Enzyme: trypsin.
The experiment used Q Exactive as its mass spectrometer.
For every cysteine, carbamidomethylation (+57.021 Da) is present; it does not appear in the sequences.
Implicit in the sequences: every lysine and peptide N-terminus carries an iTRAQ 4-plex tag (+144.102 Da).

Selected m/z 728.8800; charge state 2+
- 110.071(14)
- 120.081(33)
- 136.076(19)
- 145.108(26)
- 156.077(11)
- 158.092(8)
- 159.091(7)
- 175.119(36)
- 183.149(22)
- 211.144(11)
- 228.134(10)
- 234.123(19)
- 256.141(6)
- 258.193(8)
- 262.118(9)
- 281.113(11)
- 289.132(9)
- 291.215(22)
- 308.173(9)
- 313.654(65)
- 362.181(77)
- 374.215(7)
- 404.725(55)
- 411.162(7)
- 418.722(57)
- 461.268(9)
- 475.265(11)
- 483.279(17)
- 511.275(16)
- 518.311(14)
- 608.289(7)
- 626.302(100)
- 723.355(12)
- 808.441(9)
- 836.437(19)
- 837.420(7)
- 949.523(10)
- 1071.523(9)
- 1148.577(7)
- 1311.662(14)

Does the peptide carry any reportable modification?
None to report.

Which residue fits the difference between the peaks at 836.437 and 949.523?
Observed difference: 113.086. Matching residue: leucine or isoleucine (L/I). Residue mass: 113.084.

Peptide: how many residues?
12 amino acid residues.

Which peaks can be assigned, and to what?
110.071 = immonium H | 120.081 = immonium F | 145.108 = tag ion | 183.149 = internal PI-CO | 211.144 = internal PI | 228.134 = internal LN | 234.123 = internal NF-CO | 262.118 = internal NF | 281.113 = y2 | 362.181 = b6²⁺ | 374.215 = b3 | 411.162 = internal TGHD | 418.722 = b7²⁺ | 475.265 = b8²⁺ | 483.279 = a4 | 511.275 = b4 | 608.289 = b5-H2O | 626.302 = b5 | 723.355 = b6 | 808.441 = a7 | 836.437 = b7 | 949.523 = b8

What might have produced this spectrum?
ATGHDPIILNFD, firm

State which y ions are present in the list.
y2.

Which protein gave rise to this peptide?
Prolyl-tRNA synthetase associated domain-containing protein 1 (Prorsd1, Q9D820), residues 158 to 169.

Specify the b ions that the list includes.
b3, b4, b5, b6, b7 and b8.